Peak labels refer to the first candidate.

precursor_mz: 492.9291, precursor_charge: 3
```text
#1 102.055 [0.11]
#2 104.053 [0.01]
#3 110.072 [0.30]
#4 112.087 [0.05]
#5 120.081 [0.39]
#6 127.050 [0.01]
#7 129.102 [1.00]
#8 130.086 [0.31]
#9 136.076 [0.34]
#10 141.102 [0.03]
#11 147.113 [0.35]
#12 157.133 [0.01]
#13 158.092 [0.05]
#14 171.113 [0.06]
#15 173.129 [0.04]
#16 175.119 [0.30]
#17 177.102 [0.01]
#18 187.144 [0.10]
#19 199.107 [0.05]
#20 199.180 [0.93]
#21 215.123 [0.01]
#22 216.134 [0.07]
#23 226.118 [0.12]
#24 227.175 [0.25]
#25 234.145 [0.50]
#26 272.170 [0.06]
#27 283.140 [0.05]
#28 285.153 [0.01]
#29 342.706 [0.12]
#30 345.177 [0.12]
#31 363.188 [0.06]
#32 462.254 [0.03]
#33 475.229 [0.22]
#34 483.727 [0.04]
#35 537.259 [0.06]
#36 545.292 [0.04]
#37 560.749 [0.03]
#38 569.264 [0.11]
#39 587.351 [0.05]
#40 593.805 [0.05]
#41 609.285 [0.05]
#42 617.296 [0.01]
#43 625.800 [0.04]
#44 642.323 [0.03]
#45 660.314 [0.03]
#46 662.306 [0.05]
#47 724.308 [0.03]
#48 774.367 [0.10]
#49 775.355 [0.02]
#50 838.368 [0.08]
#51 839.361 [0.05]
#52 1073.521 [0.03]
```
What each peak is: 102.055 imm. E, 104.053 imm. M, 129.102 y1-H2O, 130.086 y1-NH3, 147.113 y1, 171.113 int IG, 199.180 a2, 216.134 y2-H2O, 227.175 b2, 234.145 y2, 285.153 int IGN, 345.177 y3-H2O, 363.188 y3, 462.254 y4, 483.727 y8^2, 537.259 y10-CH4SO^2, 545.292 y5-CH4SO, 560.749 y10-NH3^2, 569.264 y10^2, 593.805 y11-CH4SO^2, 609.285 y5, 617.296 y11-NH3^2, 625.800 y11^2, 660.314 y6-CH4SO, 724.308 y6, 838.368 y7, 1073.521 y10-CH4SO
Call: LLIGNKNDM[Oxidation]VESK - 0.99
Precursor mass error: +0.1 ppm
Backbone bonds with an ion: 10 of 12
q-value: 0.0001
Protein match: Ras-related protein RABD1 (RABD1, Q9ZRE2)
Protein's organism: Arabidopsis thaliana
Neutral mass: 1475.765 Da

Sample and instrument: Sampled organism(s): Arabidopsis thaliana. Sample conditions: strain: Col-0; material: roots; treatment: naphthyl acetic acid; dose: 5 µM; time: 3 days after treatment (17 days growth); medium: 0.3x Murashige and Skoog, 1% sucrose, liquid; extract: anti-GFP co-immunoprecipitation of crosslinked microsomes. For digestion, trypsin was used. Data acquired on Q Exactive.